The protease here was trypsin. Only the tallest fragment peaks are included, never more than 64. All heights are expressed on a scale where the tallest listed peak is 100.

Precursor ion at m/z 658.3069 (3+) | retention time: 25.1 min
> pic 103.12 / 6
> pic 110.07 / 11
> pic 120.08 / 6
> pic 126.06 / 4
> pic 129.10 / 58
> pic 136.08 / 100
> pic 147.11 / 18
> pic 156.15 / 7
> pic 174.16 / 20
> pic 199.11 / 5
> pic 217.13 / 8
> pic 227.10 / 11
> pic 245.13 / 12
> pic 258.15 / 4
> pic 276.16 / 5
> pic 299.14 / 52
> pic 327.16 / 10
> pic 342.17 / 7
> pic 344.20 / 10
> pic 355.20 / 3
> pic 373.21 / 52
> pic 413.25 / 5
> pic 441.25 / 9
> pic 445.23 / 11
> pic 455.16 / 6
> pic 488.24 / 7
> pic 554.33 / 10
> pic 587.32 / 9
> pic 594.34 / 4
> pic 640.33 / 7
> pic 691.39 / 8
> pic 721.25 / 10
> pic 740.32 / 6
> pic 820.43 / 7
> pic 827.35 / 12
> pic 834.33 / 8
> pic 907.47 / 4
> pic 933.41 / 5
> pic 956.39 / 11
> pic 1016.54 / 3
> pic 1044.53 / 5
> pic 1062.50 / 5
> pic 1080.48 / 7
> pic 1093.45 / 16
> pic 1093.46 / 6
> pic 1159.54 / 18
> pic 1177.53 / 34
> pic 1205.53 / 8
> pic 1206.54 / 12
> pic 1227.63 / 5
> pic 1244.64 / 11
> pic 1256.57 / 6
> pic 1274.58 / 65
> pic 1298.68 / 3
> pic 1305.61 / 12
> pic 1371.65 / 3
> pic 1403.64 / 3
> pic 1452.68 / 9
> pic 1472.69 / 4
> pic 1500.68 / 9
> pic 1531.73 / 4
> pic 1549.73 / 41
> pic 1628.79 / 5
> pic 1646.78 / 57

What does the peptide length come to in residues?
16 residues.

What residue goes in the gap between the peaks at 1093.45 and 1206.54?
The observed gap, 113.09, agrees with the residue mass of leucine or isoleucine (L/I), 113.08.

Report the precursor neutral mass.
1971.899 Da, from (m/z − 1.00728) × 3.

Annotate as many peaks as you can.
y1 +K 147.11 | y2 +E 276.16 | y3 +P 373.21 | y4 +D 488.24 | y6 +HD 740.32 | y7 +S 827.35 | y8 +E 956.39 | y9 +H 1093.45 | y10 +L 1206.54 | y11 +V 1305.61 | y12 +F 1452.68 | y13 +P 1549.73 | y14 +P 1646.78 | y1-18 129.10 | y2-18 258.15 | y3-18 355.20 | y13-18 1531.73 | y14-18 1628.79 | a2 299.14 | internal-PE-28 199.11 | internal-PE 227.10 | internal-PF 245.13 | internal-PFV 344.20 | internal-PPFV 441.25 | internal-SHDD 455.16 | internal-PPFVL 554.33 | internal-PFVLH 594.34 | internal-PPFVLH 691.39 | imm. H 110.07 | imm. F 120.08 | imm. Y 136.08

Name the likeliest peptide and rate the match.
YYPPFVLHESHDDPEK 0.99

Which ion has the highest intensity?
m/z 136.08 is due to imm. Y, that is, the immonium ion of tyrosine.

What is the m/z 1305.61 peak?
For m/z 1305.61, the assignment is y11: the last 11 residues (VLHESHDDPEK), charge 1+.

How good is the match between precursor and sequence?
That is an error of -0.7 ppm, since the calculated m/z is 658.3074.